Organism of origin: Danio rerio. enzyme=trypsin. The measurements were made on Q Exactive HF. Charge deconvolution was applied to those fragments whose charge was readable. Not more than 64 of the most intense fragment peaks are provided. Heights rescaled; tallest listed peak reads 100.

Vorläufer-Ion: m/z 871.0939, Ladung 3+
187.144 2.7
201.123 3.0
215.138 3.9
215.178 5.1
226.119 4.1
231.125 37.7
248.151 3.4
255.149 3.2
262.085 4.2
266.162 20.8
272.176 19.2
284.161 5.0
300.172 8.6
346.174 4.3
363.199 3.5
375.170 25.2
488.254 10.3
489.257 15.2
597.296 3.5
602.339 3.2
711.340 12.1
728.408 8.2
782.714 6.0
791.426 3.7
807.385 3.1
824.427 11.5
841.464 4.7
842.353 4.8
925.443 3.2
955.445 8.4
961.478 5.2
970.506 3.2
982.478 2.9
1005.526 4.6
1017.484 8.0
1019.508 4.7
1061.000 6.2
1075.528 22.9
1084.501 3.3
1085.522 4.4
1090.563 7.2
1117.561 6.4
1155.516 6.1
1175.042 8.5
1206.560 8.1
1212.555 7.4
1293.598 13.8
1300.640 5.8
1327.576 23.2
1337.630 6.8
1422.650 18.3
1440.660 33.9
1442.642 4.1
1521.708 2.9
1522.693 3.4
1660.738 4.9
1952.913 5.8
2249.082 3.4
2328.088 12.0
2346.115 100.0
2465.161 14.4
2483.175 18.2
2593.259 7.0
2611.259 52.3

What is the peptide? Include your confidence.
KHPQSALEQAVESMGGHLNAYTSR
Estimated confidence: 99%

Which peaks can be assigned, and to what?
226.119 is internal PQ, 248.151 is b2-H2O, 266.162 is b2, 346.174 is y3-NH3, 363.199 is y3, 597.296 is y5, 711.340 is y6, 782.714 is y22+++, 807.385 is y7-NH3, 824.427 is y7, 925.443 is y17++, 961.478 is y8, 1017.484 is y19++, 1019.508 is b9, 1061.000 is y20++, 1075.528 is y10, 1090.563 is b10, 1206.560 is y11, 1293.598 is y12, 1300.640 is b12-H2O, 1422.650 is y13, 1521.708 is y14, 2249.082 is b21, 2328.088 is y22-H2O, 2346.115 is y22, 2465.161 is y23-H2O, 2483.175 is y23, 2611.259 is precursor